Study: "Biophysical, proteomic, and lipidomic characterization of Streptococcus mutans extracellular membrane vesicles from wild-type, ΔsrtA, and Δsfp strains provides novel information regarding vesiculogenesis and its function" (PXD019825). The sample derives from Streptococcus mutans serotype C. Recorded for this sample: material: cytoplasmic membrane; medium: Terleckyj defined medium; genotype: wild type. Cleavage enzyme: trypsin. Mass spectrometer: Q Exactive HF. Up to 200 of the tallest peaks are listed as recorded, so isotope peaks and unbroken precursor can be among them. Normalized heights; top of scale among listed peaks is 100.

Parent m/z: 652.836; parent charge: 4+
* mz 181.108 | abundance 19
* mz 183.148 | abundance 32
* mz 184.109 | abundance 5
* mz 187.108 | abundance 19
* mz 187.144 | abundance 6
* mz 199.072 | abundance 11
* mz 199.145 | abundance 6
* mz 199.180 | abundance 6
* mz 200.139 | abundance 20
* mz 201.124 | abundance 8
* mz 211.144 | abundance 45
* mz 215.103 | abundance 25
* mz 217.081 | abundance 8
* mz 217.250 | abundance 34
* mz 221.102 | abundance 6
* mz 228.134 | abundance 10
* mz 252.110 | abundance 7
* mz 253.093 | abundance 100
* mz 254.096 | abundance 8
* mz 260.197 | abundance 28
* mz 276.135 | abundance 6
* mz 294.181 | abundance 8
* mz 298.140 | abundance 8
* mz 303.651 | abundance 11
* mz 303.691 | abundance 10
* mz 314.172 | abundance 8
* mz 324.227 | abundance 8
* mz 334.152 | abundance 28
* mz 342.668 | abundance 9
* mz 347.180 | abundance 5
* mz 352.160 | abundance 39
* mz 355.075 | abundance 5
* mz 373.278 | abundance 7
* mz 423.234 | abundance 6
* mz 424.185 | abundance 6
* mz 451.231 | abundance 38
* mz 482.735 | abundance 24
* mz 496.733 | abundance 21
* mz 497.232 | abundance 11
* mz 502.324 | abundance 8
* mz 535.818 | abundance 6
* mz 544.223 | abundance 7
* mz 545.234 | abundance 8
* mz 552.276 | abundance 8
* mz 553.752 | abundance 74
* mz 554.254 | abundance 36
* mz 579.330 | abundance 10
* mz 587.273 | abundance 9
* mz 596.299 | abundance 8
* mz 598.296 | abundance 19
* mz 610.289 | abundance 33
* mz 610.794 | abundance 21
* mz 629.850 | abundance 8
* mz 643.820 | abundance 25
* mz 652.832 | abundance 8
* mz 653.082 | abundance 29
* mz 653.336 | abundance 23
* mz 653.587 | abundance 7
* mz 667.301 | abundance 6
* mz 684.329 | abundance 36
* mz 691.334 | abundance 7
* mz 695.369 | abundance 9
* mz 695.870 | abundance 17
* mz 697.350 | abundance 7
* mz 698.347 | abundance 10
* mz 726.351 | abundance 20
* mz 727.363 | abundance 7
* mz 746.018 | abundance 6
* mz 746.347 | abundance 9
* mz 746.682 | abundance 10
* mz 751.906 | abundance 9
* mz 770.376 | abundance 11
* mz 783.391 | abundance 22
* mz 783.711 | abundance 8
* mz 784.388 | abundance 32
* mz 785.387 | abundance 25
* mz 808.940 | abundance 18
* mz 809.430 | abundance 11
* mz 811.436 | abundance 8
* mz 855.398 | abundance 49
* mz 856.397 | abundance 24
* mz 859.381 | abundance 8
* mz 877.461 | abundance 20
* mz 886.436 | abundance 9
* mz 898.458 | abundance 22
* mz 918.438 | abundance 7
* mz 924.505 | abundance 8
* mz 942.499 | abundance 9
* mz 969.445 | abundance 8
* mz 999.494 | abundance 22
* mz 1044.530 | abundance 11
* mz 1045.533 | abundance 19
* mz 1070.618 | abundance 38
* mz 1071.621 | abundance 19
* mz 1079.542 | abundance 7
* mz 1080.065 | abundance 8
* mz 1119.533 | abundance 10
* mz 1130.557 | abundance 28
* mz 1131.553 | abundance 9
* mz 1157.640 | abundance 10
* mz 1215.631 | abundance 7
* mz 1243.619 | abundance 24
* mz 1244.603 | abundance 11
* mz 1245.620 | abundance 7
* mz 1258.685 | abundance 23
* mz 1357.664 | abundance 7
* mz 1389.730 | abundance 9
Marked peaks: 253.09 (b2), 553.75 (b9(2+)), 855.40 (b7), 211.14 (internal PL), 352.16 (b3), 451.23 (b4), 1070.62 (y9), 554.25 (b9(2+) iso1), 610.29 (b10(2+)), 183.15 (internal PL-CO), 334.15 (b3-H2O), 260.20 (y2), 215.10 (internal DV), 856.40 (b7 iso1), 1258.69 (y11), 610.79 (b10(2+) iso1), 496.73 (b8(2+)), 726.35 (b6), 200.14 (internal NI-CO), 877.46 (y15(2+)), 187.11 (internal DV-CO), 1071.62 (y9 iso1), 598.30 (b5), 808.94 (y14(2+)), 497.23 (b8(2+) iso1), 228.13 (internal NI), 1157.64 (y10), 698.35 (internal PLSRDE), 746.68 (b19(3+) iso2), 579.33 (y10(2+)), 1389.73 (y12), 695.37 (y12(2+)), 746.35 (b19(3+) iso1), 751.91 (y13(2+)), 629.85 (y11(2+)), 502.32 (y4), 201.12 (internal LS), 314.17 (internal DVV), 783.71 (b20(3+)), 545.23 (b9-NH3(2+)), 652.83 (precursor(4+)), 254.10 (b2 iso1), 918.44 (b16(2+)), 252.11 (internal HN), 1079.54 (y18(2+)), 373.28 (y3), 535.82 (y9(2+)), 746.02 (b19(3+)), 667.30 (b11-NH3(2+)), 199.15 (internal VV), 423.23 (a4), 276.14 (internal FQ), 187.14 (y3(2+))
Leading candidate: HDVVFQEHNIMTSPLSRDELLK (99%)
Modifications: none; Matched intensity: 59%; Cleavages seen: 16 of 21; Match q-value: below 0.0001; Organism: Streptococcus mutans